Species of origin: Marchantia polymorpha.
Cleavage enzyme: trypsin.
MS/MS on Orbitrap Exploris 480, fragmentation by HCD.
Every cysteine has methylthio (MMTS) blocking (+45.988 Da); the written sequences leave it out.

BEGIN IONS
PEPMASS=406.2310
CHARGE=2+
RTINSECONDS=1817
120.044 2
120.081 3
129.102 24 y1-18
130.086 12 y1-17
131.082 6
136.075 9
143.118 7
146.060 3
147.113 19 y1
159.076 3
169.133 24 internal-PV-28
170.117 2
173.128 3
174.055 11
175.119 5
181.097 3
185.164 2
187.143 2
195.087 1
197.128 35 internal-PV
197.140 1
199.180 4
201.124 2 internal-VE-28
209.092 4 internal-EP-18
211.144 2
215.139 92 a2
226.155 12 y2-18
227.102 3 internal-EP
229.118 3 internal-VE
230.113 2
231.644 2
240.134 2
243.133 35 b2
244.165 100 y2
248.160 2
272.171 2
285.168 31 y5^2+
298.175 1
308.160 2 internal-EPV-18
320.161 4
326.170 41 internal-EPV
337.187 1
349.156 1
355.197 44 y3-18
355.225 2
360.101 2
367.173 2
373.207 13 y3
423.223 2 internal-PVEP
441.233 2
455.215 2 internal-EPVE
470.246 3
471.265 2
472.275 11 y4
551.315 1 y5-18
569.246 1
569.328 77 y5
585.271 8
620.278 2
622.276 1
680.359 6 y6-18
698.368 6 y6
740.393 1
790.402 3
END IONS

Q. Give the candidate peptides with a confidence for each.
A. IEPVEPK
Reliability: 0.99

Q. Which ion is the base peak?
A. The peak at m/z 244.165 is the ion y2, which here means the last 2 residues (PK), charge 1+.

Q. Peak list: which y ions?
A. y1, y2, y3, y4, y5 and y6.